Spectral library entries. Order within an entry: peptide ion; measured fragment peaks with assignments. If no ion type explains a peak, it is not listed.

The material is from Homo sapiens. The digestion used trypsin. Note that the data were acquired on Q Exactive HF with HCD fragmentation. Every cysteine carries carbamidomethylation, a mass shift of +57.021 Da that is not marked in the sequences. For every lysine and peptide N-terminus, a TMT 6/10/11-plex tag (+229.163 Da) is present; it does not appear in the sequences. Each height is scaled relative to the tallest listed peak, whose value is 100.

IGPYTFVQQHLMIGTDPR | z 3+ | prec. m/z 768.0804
110.072 41 immonium H
120.081 25 immonium F
136.076 7 immonium Y
158.093 6 y1-NH3
175.119 36 y1
223.155 3 internal HL-CO
228.134 3 internal VQ
230.170 27 cleaved tag
251.150 4 internal HL
254.161 5 y2-H2O
255.145 9 y2-NH3
272.172 100 y2
315.258 5 a1
343.253 6 b1
400.276 6 b2
632.397 3 a4
660.392 7 b4
700.879 3 b10^2+
733.445 3 a5
743.429 8 b5-H2O
761.440 16 b5
880.513 6 a6
908.508 18 b6
1007.577 11 b7
1135.636 9 b8
1263.695 11 b9
Match probability: 99%

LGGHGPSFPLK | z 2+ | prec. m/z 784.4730
110.072 14 immonium H
195.088 6 internal GH
230.170 100 cleaved tag
252.109 6 internal GGH
315.259 17 a1
343.254 14 b1
376.276 45 y1
400.276 14 b2
418.232 7 b7^2+
457.297 25 b3
489.360 6 y2
566.361 34 a4
586.413 72 y3
594.356 29 b4
623.383 5 a5
651.378 26 b5
733.481 12 y4
807.467 8 a7
817.453 7 b7-H2O
835.462 8 b7
917.566 20 y6
954.536 23 a8
974.587 22 y7
982.531 11 b8
Match probability: 99%

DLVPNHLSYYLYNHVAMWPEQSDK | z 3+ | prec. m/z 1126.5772
110.072 100 immonium H
136.076 20 immonium Y
230.170 74 cleaved tag
237.135 8 internal HV
345.197 56 b1
349.162 11 internal PNH
376.276 59 y1
415.172 8 internal YNH
430.287 22 a2
453.256 35 b6^2+
458.281 70 b2
462.246 8 internal PNHL
509.798 19 b7^2+
529.355 16 a3
544.309 42 b8-H2O^2+
553.314 36 b8^2+
557.350 94 b3
578.335 22 y3
625.841 50 b9-H2O^2+
689.366 8 y4-NH3
706.393 18 y4
716.377 33 b10^2+
768.446 36 b5
772.919 13 b11^2+
905.505 19 b6
911.473 13 b13^2+
932.489 85 y6
1018.590 12 b7
1118.570 19 y7
1320.644 13 y9
Match probability: 99%

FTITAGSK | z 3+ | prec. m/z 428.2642
117.066 3 internal GS-CO
145.061 3 internal GS
145.097 15 internal TA-CO
173.092 6 internal TA
223.152 2 y2-H2O^2+
230.170 48 cleaved tag
232.158 4 y2^2+
251.663 8 y3-H2O^2+
337.707 3 y5-H2O^2+
349.244 12 a1
376.276 37 y1
377.239 45 b1
445.297 3 y2-H2O
450.291 17 a2
460.276 15 b2-H2O
463.308 25 y2
478.286 100 b2
502.318 9 y3-H2O
520.329 54 y3
563.376 12 a3
573.358 11 b3-H2O
591.369 44 b3
674.407 27 b4-H2O
692.417 13 b4
Match probability: 99%